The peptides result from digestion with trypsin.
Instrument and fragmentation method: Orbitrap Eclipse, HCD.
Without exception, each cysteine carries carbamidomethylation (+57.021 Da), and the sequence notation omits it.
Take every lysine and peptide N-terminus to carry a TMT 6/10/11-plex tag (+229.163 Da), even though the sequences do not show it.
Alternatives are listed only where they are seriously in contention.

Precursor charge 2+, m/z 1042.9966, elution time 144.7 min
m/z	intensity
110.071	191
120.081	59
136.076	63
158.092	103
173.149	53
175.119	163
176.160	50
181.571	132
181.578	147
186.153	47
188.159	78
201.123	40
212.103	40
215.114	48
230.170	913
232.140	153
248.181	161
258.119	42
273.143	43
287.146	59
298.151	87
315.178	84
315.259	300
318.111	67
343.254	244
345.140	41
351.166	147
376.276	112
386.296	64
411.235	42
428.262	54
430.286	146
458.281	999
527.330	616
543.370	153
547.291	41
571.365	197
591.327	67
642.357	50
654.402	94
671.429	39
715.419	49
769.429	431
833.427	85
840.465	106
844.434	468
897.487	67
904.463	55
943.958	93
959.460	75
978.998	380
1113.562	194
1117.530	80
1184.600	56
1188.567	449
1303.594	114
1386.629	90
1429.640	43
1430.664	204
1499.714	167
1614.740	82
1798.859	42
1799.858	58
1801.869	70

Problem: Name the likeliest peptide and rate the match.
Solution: {"LDLM(+15.99)DAGTDAMDVLM(+15.99)GR": 0.90, "LDLM(+15.99)DAGTDAM(+15.99)DVLMGR": 0.10}
Positional isomers that this scan does not fully resolve.

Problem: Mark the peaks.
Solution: 175.119 y1; 232.140 y2; 591.327 y5; 343.254 b1; 458.281 b2; 571.365 b3; 833.427 b5; 904.463 b6; 158.092 y1-NH3; 215.114 y2-NH3; 315.178 y3-CH4SO; 428.262 y4-CH4SO; 527.330 y5-CH4SO; 642.357 y6-CH4SO; 844.434 y8-CH4SO; 959.460 y9-CH4SO; 1117.530 y11-CH4SO; 1188.567 y12-CH4SO; 1303.594 y13-CH4SO; 654.402 b4-CH4SO; 769.429 b5-CH4SO; 840.465 b6-CH4SO; 897.487 b7-CH4SO; 1113.562 b9-CH4SO; 1184.600 b10-CH4SO; 1430.664 b12-CH4SO; 315.259 a1; 430.286 a2; 543.370 a3; 318.111 internal DAM; 345.140 internal DAGT; 230.170 tag ion

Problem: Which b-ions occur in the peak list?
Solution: b1, b2, b3, b5 and b6.

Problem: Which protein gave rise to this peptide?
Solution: Dynamin-1-like protein (Dnm1l, Q8K1M6), residues 217 to 233.

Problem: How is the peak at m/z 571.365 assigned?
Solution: m/z 571.365 = b3; the first 3 residues (LDL), charge 1+.